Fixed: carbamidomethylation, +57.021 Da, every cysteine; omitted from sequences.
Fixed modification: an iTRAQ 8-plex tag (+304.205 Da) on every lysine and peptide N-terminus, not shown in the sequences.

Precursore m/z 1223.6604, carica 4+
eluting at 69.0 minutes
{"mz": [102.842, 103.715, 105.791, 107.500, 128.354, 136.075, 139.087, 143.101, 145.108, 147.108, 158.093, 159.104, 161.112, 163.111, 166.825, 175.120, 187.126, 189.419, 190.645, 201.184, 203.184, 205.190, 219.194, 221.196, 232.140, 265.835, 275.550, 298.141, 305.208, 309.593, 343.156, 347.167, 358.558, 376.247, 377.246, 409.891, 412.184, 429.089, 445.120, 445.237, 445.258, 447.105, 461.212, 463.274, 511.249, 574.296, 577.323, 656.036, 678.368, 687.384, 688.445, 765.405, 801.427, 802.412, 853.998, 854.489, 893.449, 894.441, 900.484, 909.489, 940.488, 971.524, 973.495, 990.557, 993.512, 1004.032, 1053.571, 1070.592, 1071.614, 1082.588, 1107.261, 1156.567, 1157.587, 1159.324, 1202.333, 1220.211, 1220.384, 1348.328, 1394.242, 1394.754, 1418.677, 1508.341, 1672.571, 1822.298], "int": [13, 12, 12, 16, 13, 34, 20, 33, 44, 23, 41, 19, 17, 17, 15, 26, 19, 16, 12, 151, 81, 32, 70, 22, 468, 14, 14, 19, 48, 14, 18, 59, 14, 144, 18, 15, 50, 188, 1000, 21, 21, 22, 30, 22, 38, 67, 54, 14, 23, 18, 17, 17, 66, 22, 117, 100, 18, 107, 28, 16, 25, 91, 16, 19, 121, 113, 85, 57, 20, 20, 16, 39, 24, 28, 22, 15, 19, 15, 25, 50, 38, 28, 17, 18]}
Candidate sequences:
- ASNTSEVYFDGVKVPAENVLGEVGDGFKVAVNILNNGR 90%
Modified residues: only the fixed ones
Precursor mass error: -3.2 ppm
Intensity explained: 34%
Bond coverage: 13 of 37
Stretches of unproven order: F9-D10, G11-K13, P15-N36
Assigned peaks:
mz,ion
136.075,immonium Y
158.093,y1-17
175.120,y1
232.140,y2
298.141,internal-PAE
305.208,tag ion
343.156,internal-ENV
376.247,b1
377.246,b1 13C
412.184,internal-PAEN
463.274,b2
511.249,internal-PAENV
577.323,b3
678.368,b4
765.405,b5
894.441,b6
993.512,b7
1004.032,b13^2
1053.571,b14^2
1156.567,b8
1157.587,b8 13C
1418.677,b10

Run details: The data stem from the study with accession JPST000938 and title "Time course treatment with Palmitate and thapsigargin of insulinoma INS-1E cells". This sample is of Rattus rattus origin. The sample: material: INS-1E insulinoma cells; strain: INS-1E. Protein digestion was performed with trypsin. Measured on LTQ Orbitrap Velos (HCD).